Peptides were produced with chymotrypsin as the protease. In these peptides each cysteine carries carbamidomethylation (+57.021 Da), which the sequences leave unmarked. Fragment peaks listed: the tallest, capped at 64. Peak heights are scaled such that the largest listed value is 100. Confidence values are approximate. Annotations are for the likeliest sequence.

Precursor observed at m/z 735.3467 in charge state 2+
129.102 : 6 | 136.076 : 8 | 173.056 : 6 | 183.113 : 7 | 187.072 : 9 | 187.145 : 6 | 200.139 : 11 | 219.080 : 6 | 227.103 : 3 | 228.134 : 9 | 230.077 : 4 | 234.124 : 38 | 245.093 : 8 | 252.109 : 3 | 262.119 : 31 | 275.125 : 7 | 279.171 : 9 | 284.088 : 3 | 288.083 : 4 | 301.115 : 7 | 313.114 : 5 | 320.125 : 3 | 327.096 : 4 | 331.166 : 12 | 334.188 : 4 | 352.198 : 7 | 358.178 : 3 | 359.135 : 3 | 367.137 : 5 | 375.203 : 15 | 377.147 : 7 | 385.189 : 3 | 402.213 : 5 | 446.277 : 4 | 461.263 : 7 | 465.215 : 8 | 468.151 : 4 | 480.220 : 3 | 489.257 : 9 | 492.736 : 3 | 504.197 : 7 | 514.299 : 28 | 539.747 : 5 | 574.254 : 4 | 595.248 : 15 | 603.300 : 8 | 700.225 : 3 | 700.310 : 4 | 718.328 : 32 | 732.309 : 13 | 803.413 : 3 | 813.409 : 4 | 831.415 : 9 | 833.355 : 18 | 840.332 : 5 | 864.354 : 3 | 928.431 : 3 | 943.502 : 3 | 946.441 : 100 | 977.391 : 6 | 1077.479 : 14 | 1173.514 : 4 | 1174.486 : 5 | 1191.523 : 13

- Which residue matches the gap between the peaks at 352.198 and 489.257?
  Delta = 137.059; match: histidine (H) (residue mass 137.059).

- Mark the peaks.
  187.145 = a2, 279.171 = y2, 334.188 = b3-H2O, 352.198 = b3, 367.137 = internal HND, 375.203 = y3-H2O, 461.263 = a4, 465.215 = b8-NH3++, 480.220 = internal HNDL, 489.257 = b4, 504.197 = internal HHND, 603.300 = b5, 700.310 = b6-H2O, 718.328 = b6, 803.413 = a7, 831.415 = b7, 928.431 = b8-H2O, 946.441 = b8, 1077.479 = b9, 1173.514 = b10-H2O, 1174.486 = b10-NH3, 1191.523 = b10

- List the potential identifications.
  1. ITHHNDLDMNLF	almost certain

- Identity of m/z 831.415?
  What appears at m/z 831.415 is b7, namely the first 7 residues (ITHHNDL), charge 1+.

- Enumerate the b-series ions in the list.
  b3, b4, b5, b6, b7, b8, b9 and b10.

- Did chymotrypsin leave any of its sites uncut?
  No cut occurred after L7 and L11, so the count is 2.